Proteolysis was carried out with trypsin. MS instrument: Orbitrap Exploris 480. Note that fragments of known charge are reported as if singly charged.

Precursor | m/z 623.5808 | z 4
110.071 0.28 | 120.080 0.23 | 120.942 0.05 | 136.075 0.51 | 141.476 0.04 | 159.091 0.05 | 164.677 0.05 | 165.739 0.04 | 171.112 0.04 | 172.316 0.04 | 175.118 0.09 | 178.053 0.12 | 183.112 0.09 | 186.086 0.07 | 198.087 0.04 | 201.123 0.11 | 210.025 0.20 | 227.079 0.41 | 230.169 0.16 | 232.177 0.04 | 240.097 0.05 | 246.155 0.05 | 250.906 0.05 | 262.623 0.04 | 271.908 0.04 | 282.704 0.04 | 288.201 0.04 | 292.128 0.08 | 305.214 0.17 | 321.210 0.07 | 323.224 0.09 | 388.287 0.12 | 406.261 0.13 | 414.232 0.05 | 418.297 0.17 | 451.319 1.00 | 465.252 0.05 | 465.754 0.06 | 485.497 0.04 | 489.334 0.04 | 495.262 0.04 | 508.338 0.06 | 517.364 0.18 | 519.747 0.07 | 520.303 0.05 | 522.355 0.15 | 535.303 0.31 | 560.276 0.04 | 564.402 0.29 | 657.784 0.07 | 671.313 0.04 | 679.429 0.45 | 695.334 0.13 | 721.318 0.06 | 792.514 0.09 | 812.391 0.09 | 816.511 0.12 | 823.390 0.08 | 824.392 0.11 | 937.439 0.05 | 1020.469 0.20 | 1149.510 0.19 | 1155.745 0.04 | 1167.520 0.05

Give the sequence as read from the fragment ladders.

The precursor, m/z 623.5808 with charge state 4+, has neutral mass 2490.294 Da.

y ions read from the C-terminal end; the starting point is water plus a proton (19.018):
y1 451.319: +432.301 = K(+304.21)
y2 564.402: +113.083 = L/I
y3 679.429: +115.027 = D
y4 792.514: +113.085 = L/I
From the final y ion to the full peptide (MH+): 1698.79 = an open gap

Here is the b series, read from the N-terminus and starting from a proton (1.007):
b1 406.261: +405.254 = T with the terminal +304.21
b2 535.303: +129.042 = E
b3 695.334: +160.031 = C(+57.02)
b4 823.390: +128.056 = Q
b5 937.439: +114.049 = N
b7 1167.520: +230.081 = a gap that fits E + T (order open)

Across the two ladders, b 1167.520 to the complement of y 792.514: 532.27 = an open gap

What the steps support is [TMTpro]-TEC[Carbamidomethyl]QN(230.081 Da)(532.27 Da)LDLK[TMTpro]; they leave the rest open. L = Leu or Ile.

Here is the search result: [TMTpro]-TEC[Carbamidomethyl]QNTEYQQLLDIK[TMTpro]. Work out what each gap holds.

230.081 = TE (calculated 230.090)
532.27 = YQQL (calculated 532.265)
Peptide mass: 2490.292 Da (calculated).

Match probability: 99%
Peak annotations: {"y1": 451.319, "imm(Y)": 136.075, "y3": 679.429, "b2": 535.303, "y2": 564.402, "b6-H2O": 1020.469, "b7-H2O": 1149.510, "intact tag": 305.214, "b1": 406.261, "b3": 695.334, "y4": 792.514, "b4": 823.390, "int(YQ)": 292.128, "b7": 1167.520, "b5": 937.439, "y2++": 282.704}